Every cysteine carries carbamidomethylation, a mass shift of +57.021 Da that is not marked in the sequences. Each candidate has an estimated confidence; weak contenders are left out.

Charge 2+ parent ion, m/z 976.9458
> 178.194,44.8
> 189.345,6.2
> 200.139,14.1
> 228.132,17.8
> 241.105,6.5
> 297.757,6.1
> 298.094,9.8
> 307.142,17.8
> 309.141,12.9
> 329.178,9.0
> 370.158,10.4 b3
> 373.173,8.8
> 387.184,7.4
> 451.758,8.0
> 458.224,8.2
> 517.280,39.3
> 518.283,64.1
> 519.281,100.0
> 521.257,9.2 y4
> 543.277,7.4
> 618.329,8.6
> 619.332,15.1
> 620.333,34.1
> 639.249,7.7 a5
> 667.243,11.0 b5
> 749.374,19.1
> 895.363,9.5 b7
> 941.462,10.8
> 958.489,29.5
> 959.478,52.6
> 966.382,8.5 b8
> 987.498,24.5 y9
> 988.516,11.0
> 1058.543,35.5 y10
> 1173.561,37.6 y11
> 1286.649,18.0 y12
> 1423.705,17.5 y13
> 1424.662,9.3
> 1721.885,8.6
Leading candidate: TMHCHLDAPANAISVCR
Estimated probability: 90%
PTMs: only the fixed ones | Chemical formula: C79H129N27O25S3 | Error: -2.3 ppm | Cleavages seen: 7 of 16 | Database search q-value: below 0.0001 | Measured neutral mass: 1951.877 Da

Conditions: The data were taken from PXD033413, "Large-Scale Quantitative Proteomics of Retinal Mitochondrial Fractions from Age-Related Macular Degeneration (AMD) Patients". The material is from Homo sapiens. Sample conditions: material: retinal pigment epithelium, organelle-enriched fraction; clinical group: early AMD (Minnesota Grading System stage 2). Enzymatic digestion was performed using trypsin. Instrument for these spectra: Orbitrap Fusion Lumos.